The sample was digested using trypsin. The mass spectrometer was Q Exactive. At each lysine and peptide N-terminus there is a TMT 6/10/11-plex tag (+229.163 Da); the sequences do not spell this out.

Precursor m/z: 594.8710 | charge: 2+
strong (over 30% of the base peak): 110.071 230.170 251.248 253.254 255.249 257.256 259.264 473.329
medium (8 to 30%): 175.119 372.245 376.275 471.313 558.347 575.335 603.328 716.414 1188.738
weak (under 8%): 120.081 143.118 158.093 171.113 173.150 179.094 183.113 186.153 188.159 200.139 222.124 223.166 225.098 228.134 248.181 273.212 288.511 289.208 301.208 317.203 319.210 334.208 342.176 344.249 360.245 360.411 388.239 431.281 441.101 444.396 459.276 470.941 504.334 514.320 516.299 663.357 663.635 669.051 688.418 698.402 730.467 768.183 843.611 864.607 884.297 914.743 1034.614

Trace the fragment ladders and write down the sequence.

The precursor is at m/z 594.8710, its charge is 2+, and its neutral mass is 1187.727 Da.

y ladder from the C-terminus, baseline water + proton = 19.018:
y1 376.275: +357.257 = K(+229.16)
y2 473.329: +97.054 = P
y 730.467: +257.138 = possibly R + T
Going from the last y ion to the whole peptide (MH+): 458.27 = possibly Q + T, after taking off the terminal +229.16

b-ion series, N-terminus onward, starting at 1.007 (a proton):
b1 317.203: +316.196 = S with the terminal +229.16
b2 388.239: +71.036 = A
b3 459.276: +71.037 = A
b4 516.299: +57.023 = G
b5 603.328: +87.029 = S
b6 716.414: +113.086 = L/I
Difference between MH+ less water and the last b ion: 454.31 = possibly K(+229.16) + P

SAAGSIPK is the matched peptide, and its calculated mass is 1187.728 Da. The ladders do not distinguish L from I.

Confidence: 0.99
Labelled peaks: 376.275 (y1) | 473.329 (y2) | 730.467 (y5) | 317.203 (b1) | 388.239 (b2) | 459.276 (b3) | 516.299 (b4) | 603.328 (b5) | 716.414 (b6) | 698.402 (b6-H2O) | 289.208 (a1) | 360.245 (a2) | 431.281 (a3) | 575.335 (a5) | 688.418 (a6) | 1188.738 (precursor) | 230.170 (intact tag)